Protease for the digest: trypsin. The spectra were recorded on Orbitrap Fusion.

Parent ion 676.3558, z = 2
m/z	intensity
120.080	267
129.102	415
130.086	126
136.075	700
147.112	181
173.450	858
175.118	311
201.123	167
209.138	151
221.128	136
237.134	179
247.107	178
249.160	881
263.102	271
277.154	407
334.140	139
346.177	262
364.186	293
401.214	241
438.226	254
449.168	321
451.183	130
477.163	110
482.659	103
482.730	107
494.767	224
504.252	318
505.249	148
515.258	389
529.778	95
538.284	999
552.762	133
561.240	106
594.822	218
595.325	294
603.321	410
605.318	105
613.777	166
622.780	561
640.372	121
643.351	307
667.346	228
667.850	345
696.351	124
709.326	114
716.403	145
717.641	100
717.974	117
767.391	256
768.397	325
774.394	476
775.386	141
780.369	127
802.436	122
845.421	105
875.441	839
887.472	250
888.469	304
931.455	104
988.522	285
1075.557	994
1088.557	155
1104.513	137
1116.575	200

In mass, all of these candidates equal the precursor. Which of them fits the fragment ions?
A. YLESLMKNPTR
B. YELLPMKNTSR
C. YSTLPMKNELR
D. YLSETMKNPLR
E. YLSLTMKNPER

Final answer: E, YLSLTMKNPER.

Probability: 99%
Identified fragments: {"175.12": "y1", "401.21": "y3", "515.26": "y4", "643.35": "y5", "774.39": "y6", "875.44": "y7", "438.23": "y7^2", "988.52": "y8", "494.77": "y8^2", "1075.56": "y9", "538.28": "y9^2", "594.82": "y10^2", "277.15": "b2", "364.19": "b3", "346.18": "b3-18", "249.16": "a2", "667.35": "p-18^2", "667.85": "p-17^2", "201.12": "internal-LS", "136.08": "immonium Y", "595.33": "y10^2 iso1"}